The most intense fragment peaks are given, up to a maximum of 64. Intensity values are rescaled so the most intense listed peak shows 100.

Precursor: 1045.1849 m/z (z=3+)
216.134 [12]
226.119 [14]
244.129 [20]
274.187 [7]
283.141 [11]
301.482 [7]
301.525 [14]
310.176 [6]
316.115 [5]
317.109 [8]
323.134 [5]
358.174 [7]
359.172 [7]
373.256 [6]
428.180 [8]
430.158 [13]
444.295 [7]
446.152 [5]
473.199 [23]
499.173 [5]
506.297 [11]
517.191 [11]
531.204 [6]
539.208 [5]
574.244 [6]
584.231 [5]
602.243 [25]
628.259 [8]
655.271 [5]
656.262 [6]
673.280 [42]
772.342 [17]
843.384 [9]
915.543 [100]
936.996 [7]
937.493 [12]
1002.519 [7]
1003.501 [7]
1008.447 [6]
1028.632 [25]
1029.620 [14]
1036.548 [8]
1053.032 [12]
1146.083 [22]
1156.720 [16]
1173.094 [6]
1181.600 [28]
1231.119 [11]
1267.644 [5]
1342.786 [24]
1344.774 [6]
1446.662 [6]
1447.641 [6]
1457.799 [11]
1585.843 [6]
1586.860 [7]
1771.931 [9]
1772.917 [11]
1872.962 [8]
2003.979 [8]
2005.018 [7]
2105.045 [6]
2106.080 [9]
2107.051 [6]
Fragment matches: 274.187: y2; 373.256: y3; 444.295: y4; 915.543: y8; 1028.632: y9; 1156.720: y10; 1342.786: y12; 1457.799: y13; 1771.931: y16; 1872.962: y17; 936.996: y17++; 1002.519: y18++; 2105.045: y19; 1053.032: y19++; 1146.083: y20++; 1181.600: y21++; 1231.119: y22++; 244.129: b2; 358.174: b4; 473.199: b5; 602.243: b6; 673.280: b7; 772.342: b8; 843.384: b9; 506.297: y9-NH3++; 1173.094: y21-NH3++; 226.119: b2-H2O; 283.141: b3-H2O; 584.231: b6-H2O; 655.271: b7-H2O; 216.134: a2; 574.244: a6; 316.115: internal DEA; 317.109: internal SGGD; 359.172: internal AWT; 430.158: internal GEQD; 937.493: y17++ 13C
Best match: [Carbamidomethyl]-VSGGDEAVAWTMTGEQDGEKLPFNLAVVR
Posterior probability: 0.75
Observed mass: 3132.533 Da

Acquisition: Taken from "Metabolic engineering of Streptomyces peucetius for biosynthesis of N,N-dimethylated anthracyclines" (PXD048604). Species sampled: Streptomyces peucetius subsp. caesius. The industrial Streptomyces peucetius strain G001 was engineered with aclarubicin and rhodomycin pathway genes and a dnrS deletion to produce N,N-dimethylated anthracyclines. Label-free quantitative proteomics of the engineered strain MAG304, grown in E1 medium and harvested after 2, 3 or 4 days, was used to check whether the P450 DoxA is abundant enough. Proteins were subjected to digestion with trypsin. Mass spectrometer: Q Exactive HF. Fragmentation method: HCD.